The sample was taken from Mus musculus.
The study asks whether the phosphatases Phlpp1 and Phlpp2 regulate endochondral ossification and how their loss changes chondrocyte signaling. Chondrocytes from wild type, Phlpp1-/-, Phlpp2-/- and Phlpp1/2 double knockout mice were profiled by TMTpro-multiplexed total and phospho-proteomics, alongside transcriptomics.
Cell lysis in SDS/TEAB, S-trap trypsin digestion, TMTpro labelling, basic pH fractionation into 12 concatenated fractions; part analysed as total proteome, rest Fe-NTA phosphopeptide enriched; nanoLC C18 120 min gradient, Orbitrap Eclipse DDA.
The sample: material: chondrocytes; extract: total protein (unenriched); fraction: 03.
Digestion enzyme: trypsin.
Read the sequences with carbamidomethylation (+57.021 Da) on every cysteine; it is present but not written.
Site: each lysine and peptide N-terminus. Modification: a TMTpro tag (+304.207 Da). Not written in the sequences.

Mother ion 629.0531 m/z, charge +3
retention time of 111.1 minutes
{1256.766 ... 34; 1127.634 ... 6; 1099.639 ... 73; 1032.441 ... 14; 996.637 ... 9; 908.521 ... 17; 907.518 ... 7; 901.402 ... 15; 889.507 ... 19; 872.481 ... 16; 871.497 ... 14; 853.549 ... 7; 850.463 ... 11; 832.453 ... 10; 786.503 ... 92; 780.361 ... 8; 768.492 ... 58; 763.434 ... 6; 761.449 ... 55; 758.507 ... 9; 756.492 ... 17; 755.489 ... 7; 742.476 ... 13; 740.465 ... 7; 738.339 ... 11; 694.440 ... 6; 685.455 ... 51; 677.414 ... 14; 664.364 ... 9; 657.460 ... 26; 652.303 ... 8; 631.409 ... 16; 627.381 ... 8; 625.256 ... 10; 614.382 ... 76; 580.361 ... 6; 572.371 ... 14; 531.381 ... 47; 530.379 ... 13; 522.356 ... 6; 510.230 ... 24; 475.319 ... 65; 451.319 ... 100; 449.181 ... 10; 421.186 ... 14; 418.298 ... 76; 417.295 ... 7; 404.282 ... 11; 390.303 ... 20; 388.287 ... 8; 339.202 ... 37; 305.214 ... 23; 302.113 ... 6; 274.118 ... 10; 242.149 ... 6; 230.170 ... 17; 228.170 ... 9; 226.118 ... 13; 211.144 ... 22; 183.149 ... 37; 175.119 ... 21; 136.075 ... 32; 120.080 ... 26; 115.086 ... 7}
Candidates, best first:
1) IGPITPLQFYK [99%]
PTMs: only the fixed ones
Error: +0.2 ppm
Bonds covered: 9 of 10
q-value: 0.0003
Organism: Mus musculus
Residues whose order the peaks leave open: P6-L7
Peak assignments:
{1256.766 ... 34 [none]; 1127.634 ... 6 [none]; 1099.639 ... 73 [y6]; 1032.441 ... 14 [none]; 996.637 ... 9 [b7]; 908.521 ... 17 [none]; 907.518 ... 7 [none]; 901.402 ... 15 [none]; 889.507 ... 19 [y4]; 872.481 ... 16 [y4-NH3]; 871.497 ... 14 [y4-H2O]; 853.549 ... 7 [none]; 850.463 ... 11 [none]; 832.453 ... 10 [none]; 786.503 ... 92 [b5]; 780.361 ... 8 [none]; 768.492 ... 58 [b5-H2O]; 763.434 ... 6 [none]; 761.449 ... 55 [y3]; 758.507 ... 9 [a5]; 756.492 ... 17 [none]; 755.489 ... 7 [none]; 742.476 ... 13 [none]; 740.465 ... 7 [none]; 738.339 ... 11 [none]; 694.440 ... 6 [none]; 685.455 ... 51 [b4]; 677.414 ... 14 [none]; 664.364 ... 9 [none]; 657.460 ... 26 [a4]; 652.303 ... 8 [none]; 631.409 ... 16 [none]; 627.381 ... 8 [none]; 625.256 ... 10 [none]; 614.382 ... 76 [y2]; 580.361 ... 6 [none]; 572.371 ... 14 [b3]; 531.381 ... 47 [none]; 530.379 ... 13 [none]; 522.356 ... 6 [none]; 510.230 ... 24 [none]; 475.319 ... 65 [b2]; 451.319 ... 100 [y1]; 449.181 ... 10 [none]; 421.186 ... 14 [none]; 418.298 ... 76 [b1]; 417.295 ... 7 [none]; 404.282 ... 11 [none]; 390.303 ... 20 [a1]; 388.287 ... 8 [none]; 339.202 ... 37 [int PLQ]; 305.214 ... 23 [intact tag]; 302.113 ... 6 [none]; 274.118 ... 10 [none]; 242.149 ... 6 [int LQ]; 230.170 ... 17 [none]; 228.170 ... 9 [none]; 226.118 ... 13 [none]; 211.144 ... 22 [int PI]; 183.149 ... 37 [int PI-CO]; 175.119 ... 21 [none]; 136.075 ... 32 [imm(Y)]; 120.080 ... 26 [imm(F)]; 115.086 ... 7 [none]}
Further peaks fit a co-eluting peptide: LLPQVMYLDGYDR, 3+, precursor 629.67. Ions: y1 175.12, y4 510.23, b2 531.38, y5 625.26, y6 738.34, b4 756.49, y7 901.40, y8 1032.44